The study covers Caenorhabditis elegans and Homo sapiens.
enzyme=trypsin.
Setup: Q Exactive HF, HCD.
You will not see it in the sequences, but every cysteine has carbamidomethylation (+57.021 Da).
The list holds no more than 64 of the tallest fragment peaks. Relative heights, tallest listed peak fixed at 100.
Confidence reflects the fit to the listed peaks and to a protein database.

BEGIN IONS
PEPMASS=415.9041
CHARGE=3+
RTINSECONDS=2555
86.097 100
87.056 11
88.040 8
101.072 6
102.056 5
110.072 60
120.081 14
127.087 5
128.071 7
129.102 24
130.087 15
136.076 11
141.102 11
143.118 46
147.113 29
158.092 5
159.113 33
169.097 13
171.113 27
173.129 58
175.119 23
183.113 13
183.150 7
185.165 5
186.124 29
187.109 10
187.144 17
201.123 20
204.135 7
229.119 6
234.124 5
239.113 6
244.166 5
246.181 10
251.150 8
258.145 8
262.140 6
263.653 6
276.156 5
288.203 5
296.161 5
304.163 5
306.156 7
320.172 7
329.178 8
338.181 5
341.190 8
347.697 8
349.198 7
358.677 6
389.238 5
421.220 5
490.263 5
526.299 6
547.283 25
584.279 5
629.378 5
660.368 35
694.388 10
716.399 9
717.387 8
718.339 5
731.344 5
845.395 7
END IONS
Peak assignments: 147.11 is y1 +K, 276.16 is y2 +E, 389.24 is y3 +I, 526.30 is y4 +H, 263.65 is y4^2, 694.39 is y6 +PA, 347.70 is y6^2, 349.20 is y9^3 +HTI, 201.12 is b2 +SL, 338.18 is b3 +H, 129.10 is y1-H2O, 130.09 is y1-NH3, 258.15 is y2-H2O, 183.11 is b2-H2O, 320.17 is b3-H2O, 421.22 is b4-H2O, 173.13 is a2, 141.10 is PA-CO internal, 169.10 is PA internal, 239.11 is HT internal, 251.15 is LH internal, 306.16 is PAH internal, 86.10 is imm L/I, 102.06 is imm E, 110.07 is imm H
Ranked matches: {"SLHTIPAHIEK": "99%"}
Mods: none; Precursor mass error: +2.2 ppm; Share of listed intensity explained: 50%; Bond coverage: 7 of 10; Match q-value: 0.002; Observed mass: 1244.690 Da